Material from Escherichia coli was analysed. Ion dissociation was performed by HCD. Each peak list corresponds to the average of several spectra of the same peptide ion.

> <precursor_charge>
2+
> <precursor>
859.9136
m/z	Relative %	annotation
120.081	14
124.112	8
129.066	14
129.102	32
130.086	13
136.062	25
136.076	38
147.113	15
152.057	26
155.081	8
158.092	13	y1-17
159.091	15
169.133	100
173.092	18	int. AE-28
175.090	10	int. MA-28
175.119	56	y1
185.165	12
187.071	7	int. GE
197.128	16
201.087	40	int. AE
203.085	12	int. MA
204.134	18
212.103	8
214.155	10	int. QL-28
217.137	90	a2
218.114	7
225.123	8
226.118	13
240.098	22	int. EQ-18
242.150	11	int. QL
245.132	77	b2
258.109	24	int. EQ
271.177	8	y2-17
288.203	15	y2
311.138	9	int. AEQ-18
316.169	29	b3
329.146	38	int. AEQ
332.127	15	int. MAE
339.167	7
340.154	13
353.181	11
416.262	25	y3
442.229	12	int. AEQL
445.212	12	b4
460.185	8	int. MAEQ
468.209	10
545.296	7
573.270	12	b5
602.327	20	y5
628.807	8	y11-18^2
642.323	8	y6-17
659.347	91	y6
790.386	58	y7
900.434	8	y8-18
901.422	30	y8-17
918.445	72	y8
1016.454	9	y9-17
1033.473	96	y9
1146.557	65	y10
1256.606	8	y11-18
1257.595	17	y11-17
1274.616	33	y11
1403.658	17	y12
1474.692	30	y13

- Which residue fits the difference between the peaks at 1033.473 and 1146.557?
  Gap of 113.084 observed, consistent with residue mass 113.084 for leucine or isoleucine (L/I).

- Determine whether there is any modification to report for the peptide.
  No, there is none to report.

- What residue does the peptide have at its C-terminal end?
  Arginine, symbol R.

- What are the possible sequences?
  LMAEQLDQMGGEQLR - 99%

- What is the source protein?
  Nitrite reductase (NADH) large subunit (nirB, P08201), residues 180 to 194.

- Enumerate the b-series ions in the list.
  b2, b3, b4 and b5.

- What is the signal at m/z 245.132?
  That peak, m/z 245.132, is b2: the first 2 residues (LM), charge 1+.